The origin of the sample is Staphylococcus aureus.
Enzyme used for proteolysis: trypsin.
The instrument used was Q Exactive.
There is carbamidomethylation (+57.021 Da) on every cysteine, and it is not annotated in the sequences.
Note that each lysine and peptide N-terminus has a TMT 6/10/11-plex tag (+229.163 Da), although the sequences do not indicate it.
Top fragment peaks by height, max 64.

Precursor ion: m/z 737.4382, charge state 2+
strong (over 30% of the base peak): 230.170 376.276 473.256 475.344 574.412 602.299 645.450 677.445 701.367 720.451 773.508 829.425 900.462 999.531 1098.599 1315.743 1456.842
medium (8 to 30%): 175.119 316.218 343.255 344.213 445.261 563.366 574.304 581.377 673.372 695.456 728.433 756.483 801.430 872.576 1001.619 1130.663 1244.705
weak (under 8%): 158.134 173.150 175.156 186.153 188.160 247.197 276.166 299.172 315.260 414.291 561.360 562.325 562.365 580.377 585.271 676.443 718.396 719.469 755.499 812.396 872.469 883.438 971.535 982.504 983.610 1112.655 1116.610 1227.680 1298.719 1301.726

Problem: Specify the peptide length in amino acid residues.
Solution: Residue count: 9.

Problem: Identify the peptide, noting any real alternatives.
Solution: NEEVQAVVK
Estimated confidence: 99%
Runners-up: none

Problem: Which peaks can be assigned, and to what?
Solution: y1 at 376.276; y2 at 475.344; y3 at 574.412; y4 at 645.450; y5 at 773.508; y6 at 872.576; y7 at 1001.619; y8 at 1130.663; b1 at 344.213; b2 at 473.256; b3 at 602.299; b4 at 701.367; b5 at 829.425; b6 at 900.462; b7 at 999.531; b8 at 1098.599; y5-NH3 at 756.483; y7-H2O at 983.610; y8-H2O at 1112.655; b3-NH3 at 585.271; b5-NH3 at 812.396; b6-NH3 at 883.438; b7-NH3 at 982.504; a1 at 316.218; a2 at 445.261; a3 at 574.304; a4 at 673.372; a5 at 801.430; a6 at 872.469; a7 at 971.535; p-H2O++ at 728.433; internal VQA at 299.172; intact tag at 230.170

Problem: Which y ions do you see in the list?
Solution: y1, y2, y3, y4, y5, y6, y7 and y8.

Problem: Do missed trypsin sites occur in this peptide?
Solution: There are none.

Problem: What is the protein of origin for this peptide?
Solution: UDP-N-acetylenolpyruvoylglucosamine reductase (murB, P61431), residues 46 to 54; number of other genes with the same peptide: 1.

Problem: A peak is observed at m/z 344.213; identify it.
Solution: The ion b1 gives the peak at m/z 344.213; it corresponds to the first residue (N), charge 1+.